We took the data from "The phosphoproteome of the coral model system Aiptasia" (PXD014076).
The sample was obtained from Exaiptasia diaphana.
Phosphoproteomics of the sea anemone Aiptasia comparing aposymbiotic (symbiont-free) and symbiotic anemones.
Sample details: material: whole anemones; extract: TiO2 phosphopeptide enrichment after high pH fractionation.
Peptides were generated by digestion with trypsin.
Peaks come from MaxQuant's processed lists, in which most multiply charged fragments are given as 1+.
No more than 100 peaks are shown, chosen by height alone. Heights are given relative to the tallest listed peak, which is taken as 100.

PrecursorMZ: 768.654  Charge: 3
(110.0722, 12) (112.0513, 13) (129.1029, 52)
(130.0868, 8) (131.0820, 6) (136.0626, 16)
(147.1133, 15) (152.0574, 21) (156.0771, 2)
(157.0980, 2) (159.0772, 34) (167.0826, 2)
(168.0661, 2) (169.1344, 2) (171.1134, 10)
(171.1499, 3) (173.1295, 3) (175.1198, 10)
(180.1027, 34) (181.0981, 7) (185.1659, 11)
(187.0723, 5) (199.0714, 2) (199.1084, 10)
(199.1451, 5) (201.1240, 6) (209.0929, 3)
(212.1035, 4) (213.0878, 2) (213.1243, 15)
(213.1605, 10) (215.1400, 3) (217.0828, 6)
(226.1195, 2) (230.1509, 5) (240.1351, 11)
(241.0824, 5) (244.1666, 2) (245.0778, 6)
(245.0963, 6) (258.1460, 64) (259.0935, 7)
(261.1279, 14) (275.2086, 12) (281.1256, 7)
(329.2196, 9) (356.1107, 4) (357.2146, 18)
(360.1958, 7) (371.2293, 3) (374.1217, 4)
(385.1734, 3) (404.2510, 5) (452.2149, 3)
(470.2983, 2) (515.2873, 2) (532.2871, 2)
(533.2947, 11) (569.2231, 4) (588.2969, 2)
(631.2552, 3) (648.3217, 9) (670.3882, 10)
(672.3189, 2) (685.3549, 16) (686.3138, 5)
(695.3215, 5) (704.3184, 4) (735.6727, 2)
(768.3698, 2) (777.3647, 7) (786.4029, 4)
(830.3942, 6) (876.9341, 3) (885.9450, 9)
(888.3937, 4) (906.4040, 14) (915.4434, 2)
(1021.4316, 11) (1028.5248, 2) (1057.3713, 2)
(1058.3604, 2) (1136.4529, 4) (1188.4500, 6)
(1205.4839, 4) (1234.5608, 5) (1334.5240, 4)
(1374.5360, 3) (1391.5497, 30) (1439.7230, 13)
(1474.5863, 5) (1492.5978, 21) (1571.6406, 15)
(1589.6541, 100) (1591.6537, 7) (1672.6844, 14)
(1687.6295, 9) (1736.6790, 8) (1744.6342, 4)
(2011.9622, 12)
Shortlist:
  TGVVIM[Oxidation]PTGES[Phospho]DDEEDEEKK (confidence 95%)
Theoretical neutral mass: 2302.9400 Da
Explained intensity: 64%
Bond coverage: 14 of 19
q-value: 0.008
Source protein: PRKC apoptosis WT1 regulator protein (A0A913XDH6)
Position in protein: 131-150
Protein's organism: Exaiptasia diaphana
Measured neutral mass: 2302.940 Da
Order not shown by the fragments: T1-G2, P7-S11
Fragment annotation: 129.1029: y1-H2O | 130.0868: y1-NH3 | 131.0820: a2 | 147.1133: y1 | 157.0980: internal GV | 159.0772: b2 | 171.1134: internal PT-CO | 171.1499: internal VV-CO | 181.0981: internal PT-H2O | 185.1659: internal VI-CO | 187.0723: internal GE | 199.1084: internal PT | 199.1451: internal VV | 213.1605: internal VI | 217.0828: internal DE-CO | 230.1509: a3 | 240.1351: b3-H2O | 241.0824: internal EE-H2O | 245.0778: internal DE | 245.0963: internal M[Oxidation]P | 258.1460: b3 | 259.0935: internal EE | 261.1279: internal IM[Oxidation] | 275.2086: y2 | 329.2196: a4 | 356.1107: internal DEE-H2O | 357.2146: b4 | 360.1958: internal VIM[Oxidation] | 374.1217: internal DEE | 385.1734: internal PTGE | 404.2510: y3 | 470.2983: b5 | 515.2873: y4-H2O | 533.2947: y4 | 648.3217: y5 | 777.3647: y6 | 888.3937: y7-H2O | 906.4040: y7 | 1021.4316: y8 | 1136.4529: y9 | 1205.4839: y10-H3PO4 | 1334.5240: y11-H3PO4 | 1391.5497: y12-H3PO4 | 1492.5978: y13-H3PO4 | 1589.6541: y14-H3PO4 | 1687.6295: y14 | 1736.6790: y15-H3PO4